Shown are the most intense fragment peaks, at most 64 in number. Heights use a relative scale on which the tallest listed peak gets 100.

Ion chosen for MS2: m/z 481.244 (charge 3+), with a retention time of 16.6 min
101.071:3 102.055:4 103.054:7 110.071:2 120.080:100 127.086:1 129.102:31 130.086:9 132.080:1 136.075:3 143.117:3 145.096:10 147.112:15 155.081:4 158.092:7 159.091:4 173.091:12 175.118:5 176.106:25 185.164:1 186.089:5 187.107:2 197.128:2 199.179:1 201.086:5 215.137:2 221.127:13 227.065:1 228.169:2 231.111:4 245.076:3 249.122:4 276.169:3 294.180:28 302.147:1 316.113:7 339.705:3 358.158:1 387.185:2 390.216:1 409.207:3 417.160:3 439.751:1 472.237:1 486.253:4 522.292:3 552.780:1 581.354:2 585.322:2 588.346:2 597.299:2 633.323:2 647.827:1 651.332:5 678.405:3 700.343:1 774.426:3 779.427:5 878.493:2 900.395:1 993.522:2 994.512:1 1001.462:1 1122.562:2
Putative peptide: FTAEDVKEIDFK
Match confidence: 0.99
Modified residues: none; Formula: C66H100N14O22; Theoretical neutral mass: 1440.7137 Da; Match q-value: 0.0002; Observed mass: 1440.710 Da; Residues whose order the peaks leave open: none
Annotated peaks: 102.055 = E immonium, 120.080 = F immonium, 129.102 = y1-18, 130.086 = y1-17, 145.096 = TA-28 internal, 147.112 = y1, 155.081 = TA-18 internal, 173.091 = TA internal, 201.086 = AE internal, 221.127 = a2, 227.065 = ED-18 internal, 228.169 = VK internal, 231.111 = b2-18, 245.076 = ED internal, 249.122 = b2, 276.169 = y2-18, 294.180 = y2, 302.147 = b3-18, 316.113 = AED internal, 358.158 = EID internal, 390.216 = y6^2+, 409.207 = y3, 417.160 = TAED internal, 439.751 = y7^2+, 472.237 = EDVK internal, 486.253 = KEID internal, 522.292 = y4, 552.780 = y9-18^2+, 597.299 = y10^2+, 633.323 = y5-18, 647.827 = y11^2+, 651.332 = y5, 779.427 = y6, 878.493 = y7, 993.522 = y8, 1122.562 = y9

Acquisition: Cleavage enzyme: trypsin. Fragmentation by HCD; spectra measured on Q Exactive HF.